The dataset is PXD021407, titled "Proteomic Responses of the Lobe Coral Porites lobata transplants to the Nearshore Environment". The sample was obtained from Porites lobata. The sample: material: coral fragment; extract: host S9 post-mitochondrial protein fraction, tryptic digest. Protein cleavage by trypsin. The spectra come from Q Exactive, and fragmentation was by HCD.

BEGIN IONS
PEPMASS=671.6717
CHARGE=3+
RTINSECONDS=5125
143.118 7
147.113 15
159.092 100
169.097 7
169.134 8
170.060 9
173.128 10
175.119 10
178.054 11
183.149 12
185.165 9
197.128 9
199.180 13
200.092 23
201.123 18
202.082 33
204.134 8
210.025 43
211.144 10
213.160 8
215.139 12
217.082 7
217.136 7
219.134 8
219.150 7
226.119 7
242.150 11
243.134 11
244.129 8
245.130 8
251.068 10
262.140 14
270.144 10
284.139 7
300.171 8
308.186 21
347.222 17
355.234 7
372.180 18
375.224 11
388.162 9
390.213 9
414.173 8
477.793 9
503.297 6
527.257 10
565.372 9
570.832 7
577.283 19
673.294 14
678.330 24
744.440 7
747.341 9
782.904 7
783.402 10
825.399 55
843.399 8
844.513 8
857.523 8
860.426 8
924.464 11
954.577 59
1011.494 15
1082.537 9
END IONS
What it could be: {"ANNNIYGLAASVFTSDIDK": "99%"}
Elemental formula: C88H137N23O31
Precursor mass error: +4.1 ppm
Intensity explained: 27%
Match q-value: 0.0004
From protein: Aldehyde dehydrogenase domain-containing protein (PLOB_00021531, A0ABN8NKE3)
Protein's organism: Porites lobata
Precursor neutral mass: 2011.993 Da
Order not fixed by the main ion series: A1-N4, Y6-G7, S15-D16
Peak assignments:
mz,ion
147.113,y(1)+
262.140,y(2)+
375.224,y(3)+
577.283,y(5)+
678.330,y(6)+
825.399,y(7)+
924.464,y(8)+
1011.494,y(9)+
1082.537,y(10)+
414.173,b(4)+
527.257,b(5)+
747.341,b(7)+
860.426,b(8)+
244.129,y(2)-H2O+
673.294,b(6)-NH3+
843.399,b(8)-NH3+
242.150,internal-GLA